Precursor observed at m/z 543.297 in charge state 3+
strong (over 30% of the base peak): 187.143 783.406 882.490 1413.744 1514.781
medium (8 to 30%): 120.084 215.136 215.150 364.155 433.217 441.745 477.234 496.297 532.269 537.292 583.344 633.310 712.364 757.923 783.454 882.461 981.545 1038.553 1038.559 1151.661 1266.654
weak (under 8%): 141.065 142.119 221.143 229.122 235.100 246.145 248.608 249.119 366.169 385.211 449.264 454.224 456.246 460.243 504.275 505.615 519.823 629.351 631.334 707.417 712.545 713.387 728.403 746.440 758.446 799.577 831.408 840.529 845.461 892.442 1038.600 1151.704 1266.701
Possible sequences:
  ITFDLGVVAESLHAR | very strong
Modified residues: none | Theoretical neutral mass: 1626.8730 Da | Matched intensity: 58% | Precursor neutral mass: 1626.869 Da | Order not shown by the fragments: E10-S11, L12-R15
Marked peaks: 1413.744: y13, 882.490: y8, 1514.781: y14, 187.143: a2, 783.406: y7, 712.364: y6, 1151.661: y11, 215.136: b2, 1038.559: y10, 981.545: y9, 477.234: b4, 441.745: y8(2+), 496.297: y4, 537.292: prec-H2O(3+), 728.403: b7-H2O, 1266.701: y12, 845.461: b8

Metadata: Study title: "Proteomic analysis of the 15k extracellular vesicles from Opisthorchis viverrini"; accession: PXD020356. Sampled organism(s): Opisthorchis viverrini. Recorded for this sample: material: extracellular vesicles pelleting at 15,000 g (microvesicles); extract: EV cargo (luminal) proteins. Digested with trypsin. Instrument: TripleTOF 6600.